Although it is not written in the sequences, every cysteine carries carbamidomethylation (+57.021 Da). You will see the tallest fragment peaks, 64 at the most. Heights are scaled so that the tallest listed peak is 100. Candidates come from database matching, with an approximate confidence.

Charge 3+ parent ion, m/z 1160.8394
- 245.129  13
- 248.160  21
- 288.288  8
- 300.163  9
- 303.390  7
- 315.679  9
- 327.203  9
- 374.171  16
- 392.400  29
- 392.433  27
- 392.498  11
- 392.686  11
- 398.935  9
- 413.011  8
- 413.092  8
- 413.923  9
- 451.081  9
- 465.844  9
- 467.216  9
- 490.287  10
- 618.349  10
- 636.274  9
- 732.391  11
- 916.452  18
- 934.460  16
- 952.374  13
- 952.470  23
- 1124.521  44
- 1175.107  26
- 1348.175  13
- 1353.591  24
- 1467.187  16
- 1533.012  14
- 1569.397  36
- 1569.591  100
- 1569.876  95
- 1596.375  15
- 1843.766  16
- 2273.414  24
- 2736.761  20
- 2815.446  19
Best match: SLNSQGFTVPFESNQFNDDNDGDGYNQLETK
Match probability: 90%
Chemical formula: C148H214N40O58; Theoretical neutral mass: 3479.5026 Da; Share of listed intensity explained: 24%; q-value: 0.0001; Protein match: Putative cortactin (A0A3Q0KVC0); Residues: 348-378; Order not shown by the fragments: S1-V9, P10-D19, N20-D21, G22-D23, G24-Y25, L28-E29, T30-K31
Assigned peaks: 248.160 (y2+), 374.171 (internal PFE), 490.287 (y4+), 618.349 (y5+), 732.391 (y6+), 916.452 (b9-H2O+), 934.460 (b9+), 952.470 (y8+), 1124.521 (y10+), 1353.591 (y12+)

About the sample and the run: The sample was prepared from Schistosoma mansoni. Digest: trypsin. Data were collected on Q Exactive HF.